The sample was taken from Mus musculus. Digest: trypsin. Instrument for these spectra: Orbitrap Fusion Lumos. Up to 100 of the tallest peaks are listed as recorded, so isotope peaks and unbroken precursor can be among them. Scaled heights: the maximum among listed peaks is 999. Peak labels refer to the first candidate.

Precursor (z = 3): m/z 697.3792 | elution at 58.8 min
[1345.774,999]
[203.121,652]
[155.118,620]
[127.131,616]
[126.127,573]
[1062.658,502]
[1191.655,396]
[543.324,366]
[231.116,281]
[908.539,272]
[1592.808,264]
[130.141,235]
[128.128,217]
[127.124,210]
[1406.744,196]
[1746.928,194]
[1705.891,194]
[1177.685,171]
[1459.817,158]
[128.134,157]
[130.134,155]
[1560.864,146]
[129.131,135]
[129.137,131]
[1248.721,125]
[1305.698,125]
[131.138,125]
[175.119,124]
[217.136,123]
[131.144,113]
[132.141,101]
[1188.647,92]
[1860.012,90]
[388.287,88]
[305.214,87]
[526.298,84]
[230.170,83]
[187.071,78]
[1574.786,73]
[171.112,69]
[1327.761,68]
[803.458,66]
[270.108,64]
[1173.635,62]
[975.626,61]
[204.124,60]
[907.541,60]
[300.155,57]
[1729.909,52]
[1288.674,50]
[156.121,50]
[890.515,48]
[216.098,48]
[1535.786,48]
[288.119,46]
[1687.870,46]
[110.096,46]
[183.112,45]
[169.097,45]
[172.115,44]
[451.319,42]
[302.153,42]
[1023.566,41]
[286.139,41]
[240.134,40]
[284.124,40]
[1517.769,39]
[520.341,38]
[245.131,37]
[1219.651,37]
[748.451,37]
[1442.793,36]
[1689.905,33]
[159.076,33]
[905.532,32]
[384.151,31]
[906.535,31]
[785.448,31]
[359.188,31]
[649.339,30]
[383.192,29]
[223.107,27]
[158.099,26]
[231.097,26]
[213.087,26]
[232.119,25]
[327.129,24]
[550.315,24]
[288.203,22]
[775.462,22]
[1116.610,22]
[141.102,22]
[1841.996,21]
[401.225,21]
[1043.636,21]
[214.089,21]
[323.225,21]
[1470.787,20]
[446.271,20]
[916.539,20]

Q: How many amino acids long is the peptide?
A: 17 residues.

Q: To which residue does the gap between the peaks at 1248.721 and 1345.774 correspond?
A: Difference 97.053, in line with proline (P) (residue mass 97.053).

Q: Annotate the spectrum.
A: 126.127 is reporter ion; 127.124 is reporter ion; 127.131 is reporter ion; 128.128 is reporter ion; 128.134 is reporter ion; 129.131 is reporter ion; 129.137 is reporter ion; 130.134 is reporter ion; 130.141 is reporter ion; 131.138 is reporter ion; 131.144 is reporter ion; 132.141 is reporter ion; 141.102 is internal-PA-CO; 159.076 is internal-GT; 169.097 is internal-PA; 171.112 is internal-LG; 175.119 is y1; 187.071 is internal-GE; 203.121 is a2; 204.124 is a2 isotope; 213.087 is internal-ET-H2O; 216.098 is internal-TN; 217.136 is internal-ML-CO; 231.097 is internal-ET; 231.116 is b2; 232.119 is b2 isotope; 245.131 is internal-ML; 270.108 is internal-GET-H2O; 284.124 is internal-PAD; 288.119 is internal-GET; 288.203 is y2; 300.155 is internal-LGE; 302.153 is internal-MLG; 305.214 is cleaved tag; 401.225 is b4; 446.271 is y4; 520.341 is internal-SK[+304.2071]; 526.298 is y5-NH3; 543.324 is y5; 803.458 is internal-PADSK[+304.2071]; 975.626 is y6; 1062.658 is y7; 1177.685 is y8; 1248.721 is y9; 1327.761 is y10-H2O; 1345.774 is y10; 1442.793 is y11-NH3; 1459.817 is y11; 1560.864 is y12; 1689.905 is y13; 1729.909 is y14-NH3; 1746.928 is y14; 1841.996 is y15-H2O; 1860.012 is y15

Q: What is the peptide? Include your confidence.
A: VMLGETNPADSK[+304.2071]PGTIR
Probability: 99%

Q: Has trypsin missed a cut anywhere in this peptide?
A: It has none.

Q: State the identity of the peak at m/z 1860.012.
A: m/z 1860.012 is y15: the last 15 residues (LGETNPADSKPGTIR), charge 1+.

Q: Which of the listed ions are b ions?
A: b2 and b4.